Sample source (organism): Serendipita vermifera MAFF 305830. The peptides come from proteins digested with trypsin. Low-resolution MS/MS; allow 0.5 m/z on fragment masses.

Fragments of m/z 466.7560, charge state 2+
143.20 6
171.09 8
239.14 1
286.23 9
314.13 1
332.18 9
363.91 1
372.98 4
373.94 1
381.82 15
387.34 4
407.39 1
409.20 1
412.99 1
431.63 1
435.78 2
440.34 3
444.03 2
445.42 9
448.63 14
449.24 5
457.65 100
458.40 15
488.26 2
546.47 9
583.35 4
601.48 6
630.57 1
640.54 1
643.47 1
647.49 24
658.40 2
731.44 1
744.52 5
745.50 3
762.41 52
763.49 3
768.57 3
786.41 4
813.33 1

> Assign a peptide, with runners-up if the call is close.
GLDTTIGQK
How sure: 99%

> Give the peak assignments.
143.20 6 a2
171.09 8 b2
239.14 1 ?
286.23 9 b3
314.13 1 ?
332.18 9 y3
363.91 1 ?
372.98 4 y7-18^2+
373.94 1 ?
381.82 15 y7^2+
387.34 4 b4
407.39 1 ?
409.20 1 ?
412.99 1 ?
431.63 1 ?
435.78 2 ?
440.34 3 ?
444.03 2 ?
445.42 9 y4
448.63 14 ?
449.24 5 ?
457.65 100 parent-18^2+
458.40 15 ?
488.26 2 b5
546.47 9 y5
583.35 4 b6-18
601.48 6 b6
630.57 1 ?
640.54 1 ?
643.47 1 ?
647.49 24 y6
658.40 2 ?
731.44 1 ?
744.52 5 y7-18
745.50 3 ?
762.41 52 y7
763.49 3 y7 13C
768.57 3 b8-18
786.41 4 b8
813.33 1 ?

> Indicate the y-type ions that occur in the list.
y3, y4, y5, y6 and y7.